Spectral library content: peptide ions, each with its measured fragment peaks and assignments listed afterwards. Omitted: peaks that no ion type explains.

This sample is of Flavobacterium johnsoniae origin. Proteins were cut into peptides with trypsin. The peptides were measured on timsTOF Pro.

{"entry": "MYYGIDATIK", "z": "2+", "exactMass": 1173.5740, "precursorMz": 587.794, "MZ": [260.196, 267.115, 288.118, 295.108, 361.245, 432.280, 449.204, 515.199, 522.268, 529.297, 547.310, 717.413, 863.456, 880.481, 1043.543], "intensity": [7, 85, 4, 9, 4, 12, 13, 7, 6, 5, 31, 58, 7, 100, 45], "annotation": ["y(2)", "a(2)", "DAT internal", "b(2)", "y(3)", "y(4)", "YGID internal", "b(4)", "y(9)^2", "y(5)-H2O", "y(5)", "y(7)", "y(8)-NH3", "y(8)", "y(9)"]}
Posterior probability: 99%